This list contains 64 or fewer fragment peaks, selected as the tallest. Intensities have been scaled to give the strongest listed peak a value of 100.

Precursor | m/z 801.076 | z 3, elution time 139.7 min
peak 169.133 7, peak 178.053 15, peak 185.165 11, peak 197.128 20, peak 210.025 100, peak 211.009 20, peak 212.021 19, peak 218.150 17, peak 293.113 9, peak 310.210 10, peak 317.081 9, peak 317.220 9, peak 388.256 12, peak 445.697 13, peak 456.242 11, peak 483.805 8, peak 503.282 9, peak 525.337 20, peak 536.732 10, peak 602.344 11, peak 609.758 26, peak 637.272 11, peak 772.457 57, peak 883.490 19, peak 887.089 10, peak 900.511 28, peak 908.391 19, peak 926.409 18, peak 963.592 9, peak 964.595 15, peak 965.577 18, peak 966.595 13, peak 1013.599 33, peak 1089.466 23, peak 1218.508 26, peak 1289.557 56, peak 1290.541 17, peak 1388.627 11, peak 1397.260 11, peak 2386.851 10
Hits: {"RAMYDTTSYEAVLQGIVDAVAK": "near certain, 99%"}
Mods: none
Formula: C105H169N27O35S
Calculated mass: 2400.1995 Da
Neutral mass: 2400.206 Da
Peak assignments: 218.150 y2; 317.220 y3; 388.256 y4; 503.282 y5; 602.344 y6; 772.457 y8; 900.511 y9; 1013.599 y10; 637.272 b5; 926.409 b8; 1089.466 b9; 1218.508 b10; 609.758 b10++; 1289.557 b11; 1388.627 b12; 883.490 y9-NH3; 908.391 b8-H2O; 536.732 b9-NH3++; 293.113 internal YE

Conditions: Species listed for the study: Leishmania tarentolae and Trypanosoma cruzi cruzi. Proteins were proteolysed with trypsin. For these measurements the instrument was Q Exactive.